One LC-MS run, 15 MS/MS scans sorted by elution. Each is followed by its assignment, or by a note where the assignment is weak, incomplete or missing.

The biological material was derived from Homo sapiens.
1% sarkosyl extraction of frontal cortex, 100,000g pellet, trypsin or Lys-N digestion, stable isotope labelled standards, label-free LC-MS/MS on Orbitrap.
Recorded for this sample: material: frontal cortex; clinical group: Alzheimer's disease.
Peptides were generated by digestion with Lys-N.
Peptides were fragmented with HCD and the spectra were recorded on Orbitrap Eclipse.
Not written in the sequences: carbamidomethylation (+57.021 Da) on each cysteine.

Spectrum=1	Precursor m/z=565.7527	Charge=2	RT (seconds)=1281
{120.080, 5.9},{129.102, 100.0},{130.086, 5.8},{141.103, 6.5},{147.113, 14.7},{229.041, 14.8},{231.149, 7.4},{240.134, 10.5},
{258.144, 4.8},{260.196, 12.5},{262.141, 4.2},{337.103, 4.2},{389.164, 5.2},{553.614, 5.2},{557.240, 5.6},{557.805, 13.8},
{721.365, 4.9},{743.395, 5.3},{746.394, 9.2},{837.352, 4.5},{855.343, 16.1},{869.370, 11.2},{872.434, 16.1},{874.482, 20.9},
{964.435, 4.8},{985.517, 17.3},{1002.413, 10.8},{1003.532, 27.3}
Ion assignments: 262.141 y2+ +KD, 855.343 y7+, 1002.413 y8+ +F, 869.370 b7+, 557.240 parent-NH3++, 120.080 immonium F
Call: KFYGDEEKD, probability 90%
Molecular formula: C50H71N11O19

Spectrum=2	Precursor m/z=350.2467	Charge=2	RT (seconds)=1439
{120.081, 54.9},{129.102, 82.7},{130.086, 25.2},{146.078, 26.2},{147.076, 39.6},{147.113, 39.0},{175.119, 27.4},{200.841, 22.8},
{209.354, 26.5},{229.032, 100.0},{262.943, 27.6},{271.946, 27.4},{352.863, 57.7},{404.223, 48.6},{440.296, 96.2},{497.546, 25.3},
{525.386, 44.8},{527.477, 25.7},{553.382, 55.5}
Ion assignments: none made
Call: none found

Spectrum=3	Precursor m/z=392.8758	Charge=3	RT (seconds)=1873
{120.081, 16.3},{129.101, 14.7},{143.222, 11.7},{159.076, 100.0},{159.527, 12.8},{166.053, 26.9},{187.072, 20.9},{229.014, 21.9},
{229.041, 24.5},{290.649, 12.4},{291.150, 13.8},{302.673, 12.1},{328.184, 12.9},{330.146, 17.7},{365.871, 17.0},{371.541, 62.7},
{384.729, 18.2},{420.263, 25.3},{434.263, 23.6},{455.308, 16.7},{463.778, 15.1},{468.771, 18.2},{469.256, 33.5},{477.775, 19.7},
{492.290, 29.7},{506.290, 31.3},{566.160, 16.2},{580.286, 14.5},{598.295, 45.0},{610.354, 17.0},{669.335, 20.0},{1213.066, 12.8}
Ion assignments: none made
Call: unknown

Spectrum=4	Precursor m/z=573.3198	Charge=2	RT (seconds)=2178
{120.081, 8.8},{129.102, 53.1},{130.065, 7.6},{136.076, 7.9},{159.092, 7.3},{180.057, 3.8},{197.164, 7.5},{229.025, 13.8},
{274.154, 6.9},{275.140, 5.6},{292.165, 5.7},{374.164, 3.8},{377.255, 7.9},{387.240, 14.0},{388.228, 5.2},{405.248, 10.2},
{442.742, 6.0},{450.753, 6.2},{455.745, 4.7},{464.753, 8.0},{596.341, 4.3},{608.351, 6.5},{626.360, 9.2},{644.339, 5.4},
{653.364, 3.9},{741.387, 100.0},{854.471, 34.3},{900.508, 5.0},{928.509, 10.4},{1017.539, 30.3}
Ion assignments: 644.339 y6+, 741.387 y7+ +P, 854.471 y8+ +I, 1017.539 y9+ +Y, 292.165 b2+ +KY, 405.248 b3+ +I, 274.154 b2-H2O+, 275.140 b2-NH3+, 387.240 b3-H2O+, 388.228 b3-NH3+, 377.255 a3+, 608.351 int. PSRGPL, 136.076 immonium Y
Call: KYIPSRGPLD, probability 85%; anything else, probability 15%
Molecular formula: C52H84N14O15

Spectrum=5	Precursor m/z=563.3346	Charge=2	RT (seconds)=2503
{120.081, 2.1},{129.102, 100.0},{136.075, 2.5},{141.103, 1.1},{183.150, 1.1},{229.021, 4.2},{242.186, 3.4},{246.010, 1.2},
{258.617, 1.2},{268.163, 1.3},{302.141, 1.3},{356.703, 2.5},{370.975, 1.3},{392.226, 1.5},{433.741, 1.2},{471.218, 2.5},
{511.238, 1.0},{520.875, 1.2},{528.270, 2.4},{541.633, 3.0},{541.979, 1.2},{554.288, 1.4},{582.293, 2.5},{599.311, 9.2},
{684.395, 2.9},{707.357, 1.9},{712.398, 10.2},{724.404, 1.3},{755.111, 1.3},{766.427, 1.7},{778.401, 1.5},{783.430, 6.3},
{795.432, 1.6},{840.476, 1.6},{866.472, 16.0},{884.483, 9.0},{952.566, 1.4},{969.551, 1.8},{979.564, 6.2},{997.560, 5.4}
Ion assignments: 712.398 y5+, 356.703 y5++, 783.430 y6+ +A, 392.226 y6++, 884.483 y7+ +T, 997.560 y8+ +I, 242.186 b2+ +KI, 766.427 y6-NH3+, 866.472 y7-H2O+, 433.741 y7-H2O++, 979.564 y8-H2O+
Call: KITAMHLRR, probability 85%; anything else, probability 15%
Molecular formula: C48H88N18O11S

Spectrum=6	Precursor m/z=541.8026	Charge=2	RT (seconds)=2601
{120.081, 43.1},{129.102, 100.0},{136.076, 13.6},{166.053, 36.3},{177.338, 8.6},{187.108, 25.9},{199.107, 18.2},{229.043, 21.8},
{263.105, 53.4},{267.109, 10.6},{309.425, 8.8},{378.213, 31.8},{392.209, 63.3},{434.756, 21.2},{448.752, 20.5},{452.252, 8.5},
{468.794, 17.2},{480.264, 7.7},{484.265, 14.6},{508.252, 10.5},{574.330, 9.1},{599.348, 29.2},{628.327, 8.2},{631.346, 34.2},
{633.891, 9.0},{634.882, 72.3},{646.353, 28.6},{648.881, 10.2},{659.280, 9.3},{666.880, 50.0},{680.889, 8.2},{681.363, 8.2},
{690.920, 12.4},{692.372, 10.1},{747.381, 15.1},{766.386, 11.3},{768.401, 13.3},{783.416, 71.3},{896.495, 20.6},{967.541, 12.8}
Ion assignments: 187.108 y2+ +AP, 646.353 b5+, 783.416 b6+ +H, 392.209 b6++, 896.495 b7+ +L, 448.752 b7++, 967.541 b8+ +A, 484.265 b8++, 766.386 b6-NH3+, 508.252 int. LQEH, 120.081 immonium F
Call: KFLQEHLAP, probability 85%; anything else, probability 15%
Molecular formula: C51H79N13O13

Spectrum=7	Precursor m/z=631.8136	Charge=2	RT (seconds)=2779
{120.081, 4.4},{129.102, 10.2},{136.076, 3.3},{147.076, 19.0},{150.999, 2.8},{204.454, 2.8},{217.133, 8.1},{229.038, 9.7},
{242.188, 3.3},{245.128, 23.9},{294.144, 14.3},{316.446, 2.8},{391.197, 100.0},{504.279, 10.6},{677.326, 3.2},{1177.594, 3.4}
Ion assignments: 147.076 y1+ +Q, 294.144 y2+ +F, 391.197 y3+ +P, 217.133 int. PF-CO, 245.128 int. PF, 120.081 immonium F
Call: KQIEVNCPFQ, probability 80%; IAEAGESTLPFQ, probability 5%; anything else, probability 15%
The fragments do not clearly separate these candidates.

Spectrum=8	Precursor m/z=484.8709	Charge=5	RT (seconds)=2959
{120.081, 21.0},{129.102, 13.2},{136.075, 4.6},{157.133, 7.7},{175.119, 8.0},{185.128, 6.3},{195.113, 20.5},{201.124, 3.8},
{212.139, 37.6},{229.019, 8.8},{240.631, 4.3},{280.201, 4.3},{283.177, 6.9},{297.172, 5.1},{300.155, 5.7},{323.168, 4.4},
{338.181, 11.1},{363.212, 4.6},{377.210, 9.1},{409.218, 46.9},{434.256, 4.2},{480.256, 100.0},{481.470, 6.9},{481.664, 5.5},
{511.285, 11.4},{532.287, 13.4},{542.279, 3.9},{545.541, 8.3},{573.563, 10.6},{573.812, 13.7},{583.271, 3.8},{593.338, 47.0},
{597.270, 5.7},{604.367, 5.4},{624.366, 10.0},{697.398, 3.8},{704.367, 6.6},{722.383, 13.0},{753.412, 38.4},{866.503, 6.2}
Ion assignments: none made
Call: no reliable match

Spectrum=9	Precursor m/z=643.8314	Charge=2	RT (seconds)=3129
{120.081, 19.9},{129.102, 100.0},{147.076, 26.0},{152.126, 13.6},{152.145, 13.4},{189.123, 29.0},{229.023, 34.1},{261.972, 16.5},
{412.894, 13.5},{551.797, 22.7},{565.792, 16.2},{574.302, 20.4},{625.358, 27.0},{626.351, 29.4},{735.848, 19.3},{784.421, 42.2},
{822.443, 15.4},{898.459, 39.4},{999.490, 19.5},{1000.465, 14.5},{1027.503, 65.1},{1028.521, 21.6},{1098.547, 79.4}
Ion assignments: 189.123 y2+ +LG, 784.421 b7+, 898.459 b9+ +GG, 1027.503 b10+ +E, 1098.547 b11+ +A
Call: KVNVDEVGGEALG, probability 90%
Molecular formula: C54H91N15O21

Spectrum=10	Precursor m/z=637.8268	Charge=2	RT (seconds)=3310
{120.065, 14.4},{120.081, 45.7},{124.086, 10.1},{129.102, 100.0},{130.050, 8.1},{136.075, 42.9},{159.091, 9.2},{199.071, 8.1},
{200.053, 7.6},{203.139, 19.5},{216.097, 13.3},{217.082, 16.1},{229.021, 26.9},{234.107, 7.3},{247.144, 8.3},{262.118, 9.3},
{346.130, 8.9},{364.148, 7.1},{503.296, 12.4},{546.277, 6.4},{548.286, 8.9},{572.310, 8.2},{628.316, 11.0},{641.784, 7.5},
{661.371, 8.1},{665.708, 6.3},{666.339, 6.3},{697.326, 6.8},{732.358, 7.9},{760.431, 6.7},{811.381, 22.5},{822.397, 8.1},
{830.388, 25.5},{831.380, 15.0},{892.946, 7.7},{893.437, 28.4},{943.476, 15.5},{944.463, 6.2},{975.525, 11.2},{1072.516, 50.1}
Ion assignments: 203.139 y2+ +LA, 830.388 b7+, 943.476 b8+ +L, 1072.516 b9+ +E
Call: KLQEESDLELA, probability 90%
Molecular formula: C54H91N13O22

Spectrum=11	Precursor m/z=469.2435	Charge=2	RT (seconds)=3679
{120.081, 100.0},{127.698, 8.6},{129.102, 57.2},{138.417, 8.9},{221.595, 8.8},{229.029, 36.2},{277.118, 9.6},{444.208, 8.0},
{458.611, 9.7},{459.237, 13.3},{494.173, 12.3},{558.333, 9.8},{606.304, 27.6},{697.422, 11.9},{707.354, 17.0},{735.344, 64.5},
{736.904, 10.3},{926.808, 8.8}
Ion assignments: 459.237 b4+, 606.304 b5+ +F, 735.344 b6+ +E, 707.354 a6+, 277.118 int. FE, 494.173 int. GCFE, 120.081 immonium F
Call: KLGCFEIA, probability 85%; anything else, probability 15%
Molecular formula: C42H68N10O12S

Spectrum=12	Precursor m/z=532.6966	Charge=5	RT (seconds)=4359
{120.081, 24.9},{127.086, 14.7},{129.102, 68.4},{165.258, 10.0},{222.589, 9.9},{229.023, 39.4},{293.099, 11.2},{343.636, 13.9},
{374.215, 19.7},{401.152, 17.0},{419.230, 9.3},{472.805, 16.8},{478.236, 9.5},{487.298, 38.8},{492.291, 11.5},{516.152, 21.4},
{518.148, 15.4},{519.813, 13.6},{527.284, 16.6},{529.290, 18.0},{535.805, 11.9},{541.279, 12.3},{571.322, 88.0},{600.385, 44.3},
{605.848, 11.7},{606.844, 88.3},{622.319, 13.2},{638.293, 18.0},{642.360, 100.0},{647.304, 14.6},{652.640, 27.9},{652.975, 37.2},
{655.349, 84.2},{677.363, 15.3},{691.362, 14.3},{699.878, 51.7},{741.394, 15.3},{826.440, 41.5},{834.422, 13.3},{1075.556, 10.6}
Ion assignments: none made
Call: not identified

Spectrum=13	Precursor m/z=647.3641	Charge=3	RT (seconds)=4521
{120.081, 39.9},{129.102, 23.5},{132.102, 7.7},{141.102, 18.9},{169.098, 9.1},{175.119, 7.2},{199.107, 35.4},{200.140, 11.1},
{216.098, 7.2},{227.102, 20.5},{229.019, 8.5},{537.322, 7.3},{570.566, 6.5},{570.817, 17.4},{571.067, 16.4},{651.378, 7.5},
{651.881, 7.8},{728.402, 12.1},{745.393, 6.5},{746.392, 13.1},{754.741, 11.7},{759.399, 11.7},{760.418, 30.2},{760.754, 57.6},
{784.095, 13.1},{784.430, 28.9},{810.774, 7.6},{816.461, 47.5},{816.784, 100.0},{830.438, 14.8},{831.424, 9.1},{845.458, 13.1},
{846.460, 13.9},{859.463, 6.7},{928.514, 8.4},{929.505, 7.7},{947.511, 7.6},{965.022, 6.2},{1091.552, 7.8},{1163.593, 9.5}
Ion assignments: 132.102 y1+ +L, 784.430 b15++
Call: KEELPRAVGTQTLSGAGLL, probability 60%; anything else, probability 40%

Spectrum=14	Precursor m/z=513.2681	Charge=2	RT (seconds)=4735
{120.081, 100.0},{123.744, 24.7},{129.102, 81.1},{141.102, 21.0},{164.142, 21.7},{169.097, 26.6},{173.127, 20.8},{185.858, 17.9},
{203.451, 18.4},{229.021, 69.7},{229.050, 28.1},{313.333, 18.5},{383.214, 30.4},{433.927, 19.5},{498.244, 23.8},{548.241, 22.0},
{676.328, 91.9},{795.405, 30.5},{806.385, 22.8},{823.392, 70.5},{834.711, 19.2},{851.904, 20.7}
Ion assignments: 676.328 b6+, 823.392 b7+ +F, 806.385 b7-NH3+, 795.405 a7+, 120.081 immonium F
Call: KFSPTDFLA, probability 75%; anything else, probability 25%

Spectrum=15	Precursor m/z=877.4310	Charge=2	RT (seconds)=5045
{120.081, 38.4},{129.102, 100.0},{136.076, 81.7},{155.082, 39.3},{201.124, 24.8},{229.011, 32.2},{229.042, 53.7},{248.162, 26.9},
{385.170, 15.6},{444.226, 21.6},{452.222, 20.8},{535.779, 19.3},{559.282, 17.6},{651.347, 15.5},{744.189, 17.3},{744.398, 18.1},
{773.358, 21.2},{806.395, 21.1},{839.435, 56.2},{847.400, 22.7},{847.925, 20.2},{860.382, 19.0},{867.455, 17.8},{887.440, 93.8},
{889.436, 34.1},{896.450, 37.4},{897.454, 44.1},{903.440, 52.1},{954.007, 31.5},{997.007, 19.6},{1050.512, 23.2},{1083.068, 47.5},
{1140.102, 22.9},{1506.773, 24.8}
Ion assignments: none made
Call: no confident match